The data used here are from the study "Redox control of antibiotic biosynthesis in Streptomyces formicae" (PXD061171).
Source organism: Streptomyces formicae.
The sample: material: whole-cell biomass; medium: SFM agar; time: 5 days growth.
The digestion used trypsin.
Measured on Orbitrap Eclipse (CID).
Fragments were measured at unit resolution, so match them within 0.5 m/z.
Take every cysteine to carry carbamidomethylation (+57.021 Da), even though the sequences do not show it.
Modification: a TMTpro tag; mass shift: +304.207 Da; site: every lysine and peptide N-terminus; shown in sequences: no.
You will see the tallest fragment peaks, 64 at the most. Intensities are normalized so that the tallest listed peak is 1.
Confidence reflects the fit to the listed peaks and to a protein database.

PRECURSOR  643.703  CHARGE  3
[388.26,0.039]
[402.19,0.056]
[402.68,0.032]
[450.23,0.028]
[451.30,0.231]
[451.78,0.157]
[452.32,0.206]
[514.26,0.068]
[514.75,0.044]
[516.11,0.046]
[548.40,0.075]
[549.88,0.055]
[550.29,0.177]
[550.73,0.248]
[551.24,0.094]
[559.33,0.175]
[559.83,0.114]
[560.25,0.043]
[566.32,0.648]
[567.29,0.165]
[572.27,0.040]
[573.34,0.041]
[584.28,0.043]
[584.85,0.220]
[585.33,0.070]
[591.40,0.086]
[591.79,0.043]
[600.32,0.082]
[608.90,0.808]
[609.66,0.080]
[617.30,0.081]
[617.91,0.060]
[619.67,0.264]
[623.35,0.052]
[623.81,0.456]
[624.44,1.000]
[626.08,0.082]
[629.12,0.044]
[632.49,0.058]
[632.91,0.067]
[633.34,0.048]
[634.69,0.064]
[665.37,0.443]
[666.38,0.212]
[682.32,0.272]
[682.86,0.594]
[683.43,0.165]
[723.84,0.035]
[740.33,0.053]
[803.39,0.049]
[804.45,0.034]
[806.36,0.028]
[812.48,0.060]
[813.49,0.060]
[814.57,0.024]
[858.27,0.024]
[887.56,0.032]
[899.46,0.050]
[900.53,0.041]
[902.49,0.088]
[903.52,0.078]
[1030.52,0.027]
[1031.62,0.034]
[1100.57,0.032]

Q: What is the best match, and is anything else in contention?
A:
1. GQAELVQSFVDK | 99%

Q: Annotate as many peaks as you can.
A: 450.23: y_5++ | 451.30: y_1 | 451.78: b_6++ | 514.26: y_6++ | 548.40: y_2-H2O | 550.29: b_8-H2O++ | 559.33: b_8++ | 566.32: y_2 | 567.29: y_2 iso1 | 623.81: b_9-H2O++ | 632.91: b_9++ | 665.37: y_3 | 666.38: y_3 iso1 | 682.86: b_10++ | 803.39: b_5 | 812.48: y_4 | 899.46: y_5 | 902.49: b_6 | 1030.52: b_7 | 1100.57: b_8-NH3

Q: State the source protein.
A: Inositol transport system sugar-binding protein (KY5_6625, A0A291QJM0), residues 90 to 101.

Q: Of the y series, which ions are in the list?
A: y1, y2, y3, y4, y5 and y6.

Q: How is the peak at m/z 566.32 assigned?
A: The m/z 566.32 peak is y_2, meaning the last 2 residues (DK), charge 1+.

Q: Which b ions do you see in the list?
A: b5, b6, b7, b8, b9 and b10.